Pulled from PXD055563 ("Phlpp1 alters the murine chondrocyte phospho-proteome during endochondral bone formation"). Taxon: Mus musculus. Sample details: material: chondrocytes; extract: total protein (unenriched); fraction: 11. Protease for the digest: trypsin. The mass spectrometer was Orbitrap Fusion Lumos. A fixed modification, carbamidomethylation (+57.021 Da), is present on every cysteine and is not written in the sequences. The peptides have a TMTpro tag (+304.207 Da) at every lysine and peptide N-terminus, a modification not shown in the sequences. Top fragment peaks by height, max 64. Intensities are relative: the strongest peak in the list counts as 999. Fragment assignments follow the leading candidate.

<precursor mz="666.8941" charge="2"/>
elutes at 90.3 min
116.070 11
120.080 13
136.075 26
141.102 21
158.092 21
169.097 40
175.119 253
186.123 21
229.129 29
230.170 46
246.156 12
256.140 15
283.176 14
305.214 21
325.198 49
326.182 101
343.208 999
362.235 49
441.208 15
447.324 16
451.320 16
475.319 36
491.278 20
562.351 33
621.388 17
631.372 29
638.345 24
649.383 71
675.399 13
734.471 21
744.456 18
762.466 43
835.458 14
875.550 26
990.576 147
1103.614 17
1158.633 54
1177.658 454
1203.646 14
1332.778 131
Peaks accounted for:
175.119	y_1
246.156	y_2
343.208	y_3
362.235	b_1
475.319	b_2
562.351	b_3
649.383	b_4
762.466	b_5
875.550	b_6
990.576	b_7
158.092	y_1-NH3
229.129	y_2-NH3
325.198	y_3-H2O
326.182	y_3-NH3
441.208	y_4-NH3
631.372	b_4-H2O
744.456	b_5-H2O
447.324	a_2
621.388	a_4
734.471	a_5
1332.778	precursor
141.102	int. PA-CO
169.097	int. PA
305.214	whole tag
First choice: GLSSILDPAR 0.99
Modifications: only the fixed ones
Elemental formula: C52[13C]7H102N14[15N]2O18
Precursor error: +0.2 ppm
Matched intensity: 74%
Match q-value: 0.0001
From protein: Rho guanine nucleotide exchange factor 1 (Arhgef1, Q61210)
Protein positions: 262-271
Measured neutral mass: 1331.774 Da
Residues the ladder does not order: none